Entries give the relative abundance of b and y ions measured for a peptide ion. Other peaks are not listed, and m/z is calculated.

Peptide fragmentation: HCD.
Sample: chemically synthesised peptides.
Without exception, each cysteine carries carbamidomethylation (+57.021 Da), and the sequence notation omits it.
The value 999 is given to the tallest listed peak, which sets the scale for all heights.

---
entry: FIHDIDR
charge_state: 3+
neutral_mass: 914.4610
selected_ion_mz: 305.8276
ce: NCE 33
peaks:
- [175.119, 549, "y1"]
- [290.146, 200, "y2"]
- [328.162, 839, "y5++"]
- [398.219, 20, "b3"]
- [403.230, 450, "y3"]
- [518.257, 999, "y4"]
- [655.316, 120, "y5"]

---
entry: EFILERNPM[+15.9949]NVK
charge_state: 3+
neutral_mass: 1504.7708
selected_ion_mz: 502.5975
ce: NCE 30
peaks:
- [147.113, 100, "y1"]
- [246.181, 40, "y2"]
- [277.118, 80, "b2"]
- [302.660, 130, "y5++"]
- [360.224, 30, "y3"]
- [437.732, 120, "y7++"]
- [502.253, 579, "y8++"]
- [558.795, 999, "y9++"]
- [604.312, 80, "y5"]
- [615.337, 430, "y10++"]
- [688.871, 30, "y11++"]

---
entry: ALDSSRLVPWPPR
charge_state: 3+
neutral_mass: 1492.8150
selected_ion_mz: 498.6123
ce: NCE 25
peaks:
- [175.119, 30, "y1"]
- [185.116, 10, "y3++"]
- [185.128, 130, "b2"]
- [272.172, 10, "y2"]
- [300.155, 30, "b3"]
- [315.664, 30, "b6++"]
- [326.682, 270, "y5++"]
- [369.224, 220, "y3"]
- [372.206, 50, "b7++"]
- [421.740, 50, "b8++"]
- [470.267, 40, "b9++"]
- [554.325, 30, "y9++"]
- [555.304, 50, "y4"]
- [597.841, 140, "y10++"]
- [630.321, 30, "b6"]
- [652.357, 509, "y5"]
- [655.354, 999, "y11++"]
- [711.896, 60, "y12++"]
- [743.405, 180, "b7"]
- [842.473, 240, "b8"]

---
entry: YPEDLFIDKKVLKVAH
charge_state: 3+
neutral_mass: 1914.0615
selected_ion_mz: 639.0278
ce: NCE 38
peaks:
- [156.077, 999, "y1"]
- [227.114, 360, "y2"]
- [261.123, 70, "b2"]
- [326.182, 140, "y3"]
- [390.166, 20, "b3"]
- [397.766, 40, "y7++"]
- [454.277, 130, "y4"]
- [461.813, 70, "y8++"]
- [519.327, 30, "y9++"]
- [567.361, 160, "y5"]
- [575.869, 40, "y10++"]
- [649.403, 40, "y11++"]
- [666.430, 130, "y6"]
- [705.945, 60, "y12++"]
- [763.459, 60, "y13++"]
- [794.525, 100, "y7"]
- [827.980, 40, "y14++"]
- [876.506, 10, "y15++"]
- [922.620, 30, "y8"]
- [1037.647, 60, "y9"]
- [1150.731, 30, "y10"]
- [1297.799, 20, "y11"]

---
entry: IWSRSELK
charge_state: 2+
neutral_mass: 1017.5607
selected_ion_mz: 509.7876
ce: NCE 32
peaks:
- [147.113, 589, "y1"]
- [260.197, 529, "y2"]
- [300.171, 140, "b2"]
- [380.193, 60, "b6++"]
- [387.203, 20, "b3"]
- [453.246, 400, "y7++"]
- [476.271, 20, "y4"]
- [543.304, 60, "b4"]
- [630.336, 20, "b5"]
- [632.373, 20, "y5"]
- [719.405, 829, "y6"]
- [759.378, 999, "b6"]
- [872.462, 400, "b7"]
- [905.484, 729, "y7"]

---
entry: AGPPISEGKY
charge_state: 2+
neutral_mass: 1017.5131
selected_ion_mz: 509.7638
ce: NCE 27
peaks:
- [129.066, 20, "b2"]
- [182.081, 80, "y1"]
- [226.119, 50, "b3"]
- [323.171, 10, "b4"]
- [367.198, 30, "y3"]
- [397.208, 50, "y7++"]
- [436.255, 30, "b5"]
- [445.735, 999, "y8++"]
- [474.245, 40, "y9++"]
- [496.240, 20, "y4"]
- [583.272, 70, "y5"]
- [696.356, 30, "y6"]
- [793.409, 330, "y7"]
- [837.446, 10, "b9"]
- [890.462, 50, "y8"]
- [947.483, 10, "y9"]

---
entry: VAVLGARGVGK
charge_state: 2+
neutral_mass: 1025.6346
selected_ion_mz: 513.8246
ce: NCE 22
peaks:
- [147.113, 90, "y1"]
- [171.113, 420, "b2"]
- [204.134, 190, "y2"]
- [270.181, 589, "b3"]
- [360.224, 70, "y4"]
- [379.238, 180, "y8++"]
- [383.265, 200, "b4"]
- [428.772, 999, "y9++"]
- [464.290, 370, "y10++"]
- [587.362, 90, "y6"]
- [644.384, 979, "y7"]
- [757.468, 649, "y8"]
- [823.515, 270, "b9"]
- [856.536, 300, "y9"]
- [880.536, 110, "b10"]
- [927.573, 40, "y10"]

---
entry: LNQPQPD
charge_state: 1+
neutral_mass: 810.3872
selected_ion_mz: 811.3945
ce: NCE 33
peaks:
- [134.045, 54, "y1"]
- [228.134, 309, "b2"]
- [231.098, 999, "y2"]
- [356.193, 563, "b3"]
- [359.156, 36, "y3"]
- [453.246, 91, "b4"]
- [456.209, 400, "y4"]
- [581.304, 91, "b5"]